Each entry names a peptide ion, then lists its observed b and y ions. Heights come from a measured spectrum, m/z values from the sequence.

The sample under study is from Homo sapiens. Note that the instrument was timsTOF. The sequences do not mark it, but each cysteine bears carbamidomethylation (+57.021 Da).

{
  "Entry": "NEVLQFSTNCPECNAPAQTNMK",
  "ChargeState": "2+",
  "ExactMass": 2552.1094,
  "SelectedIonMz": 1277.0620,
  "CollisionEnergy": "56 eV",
  "ions": [[1290.578, 255, "b(11)"], [974.472, 585, "y(9)"], [860.429, 372, "y(8)"], [818.404, 362, "b(7)"], [789.392, 394, "y(7)"], [731.372, 787, "b(6)"], [584.304, 1000, "b(5)"], [456.245, 840, "b(4)"], [343.161, 511, "b(3)"]]
}

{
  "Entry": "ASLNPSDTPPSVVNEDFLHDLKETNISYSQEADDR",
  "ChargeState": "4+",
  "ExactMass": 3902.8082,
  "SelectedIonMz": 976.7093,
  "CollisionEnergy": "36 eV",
  "ions": [[1070.438, 333, "y(9)"], [980.468, 115, "b(10)"], [820.343, 750, "y(7)"], [786.363, 583, "b(8)"], [733.311, 427, "y(6)"], [685.315, 1000, "b(7)"], [483.256, 885, "b(5)"], [386.203, 812, "b(4)"], [290.146, 792, "y(2)"]]
}

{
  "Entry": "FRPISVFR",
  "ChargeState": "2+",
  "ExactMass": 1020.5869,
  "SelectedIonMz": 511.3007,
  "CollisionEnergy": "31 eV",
  "ions": [[847.482, 259, "b(7)"], [718.425, 1000, "y(6)"], [700.414, 950, "b(6)"], [621.372, 562, "y(5)"], [601.346, 363, "b(5)"], [514.314, 443, "b(4)"], [508.288, 781, "y(4)"], [322.187, 398, "y(2)"], [304.177, 373, "b(2)"]]
}

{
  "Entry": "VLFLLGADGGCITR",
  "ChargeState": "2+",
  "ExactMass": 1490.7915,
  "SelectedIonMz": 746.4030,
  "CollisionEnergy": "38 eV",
  "ions": [[1279.646, 53, "y(12)"], [1132.578, 474, "y(11)"], [1019.494, 684, "y(10)"], [906.410, 1000, "y(9)"], [849.388, 474, "y(8)"], [778.351, 269, "y(7)"], [714.455, 386, "b(7)"], [663.324, 813, "y(6)"], [643.418, 479, "b(6)"], [606.303, 363, "y(5)"], [586.396, 310, "b(5)"], [549.281, 918, "y(4)"], [473.312, 866, "b(4)"], [389.251, 637, "y(3)"], [360.228, 643, "b(3)"]]
}

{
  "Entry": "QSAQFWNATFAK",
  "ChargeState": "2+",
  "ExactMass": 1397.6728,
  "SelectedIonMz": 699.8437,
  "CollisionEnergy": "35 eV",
  "ions": [[1270.621, 427, "y(11)"], [1183.589, 746, "y(10)"], [1112.552, 427, "y(9)"], [1034.469, 400, "b(9)"], [984.494, 991, "y(8)"], [933.421, 473, "b(8)"], [837.425, 582, "y(7)"], [651.346, 809, "y(6)"], [537.303, 518, "y(5)"], [466.266, 563, "y(4)"], [415.194, 836, "b(4)"], [365.218, 1000, "y(3)"], [287.135, 764, "b(3)"]]
}

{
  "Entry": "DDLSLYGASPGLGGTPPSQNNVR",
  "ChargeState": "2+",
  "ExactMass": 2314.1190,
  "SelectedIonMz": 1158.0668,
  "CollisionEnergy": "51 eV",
  "ions": [[1404.664, 621, "b(15)"], [1393.718, 232, "y(14)"], [1189.573, 263, "b(12)"], [922.415, 610, "b(9)"], [911.469, 495, "y(8)"], [835.383, 1000, "b(8)"], [764.346, 800, "b(7)"]]
}

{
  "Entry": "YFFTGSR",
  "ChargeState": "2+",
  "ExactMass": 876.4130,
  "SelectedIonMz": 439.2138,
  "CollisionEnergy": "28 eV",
  "ions": [[714.357, 1000, "y(6)"], [567.289, 994, "y(5)"], [420.220, 647, "y(4)"], [319.172, 942, "y(3)"], [311.139, 474, "b(2)"]]
}

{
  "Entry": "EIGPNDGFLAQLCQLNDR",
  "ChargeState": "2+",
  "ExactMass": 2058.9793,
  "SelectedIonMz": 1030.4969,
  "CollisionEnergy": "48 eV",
  "ions": [[1434.716, 185, "y(12)"], [1377.694, 371, "y(11)"], [1255.632, 292, "b(12)"], [1230.626, 338, "y(10)"], [1142.548, 384, "b(11)"], [1117.542, 205, "y(9)"], [1046.505, 729, "y(8)"], [1014.489, 139, "b(10)"], [943.452, 437, "b(9)"], [918.446, 483, "y(7)"], [830.368, 682, "b(8)"], [805.362, 596, "y(6)"], [683.299, 411, "b(7)"], [645.331, 729, "y(5)"], [626.278, 1000, "b(6)"], [517.273, 404, "y(4)"], [511.251, 391, "b(5)"], [404.189, 497, "y(3)"]]
}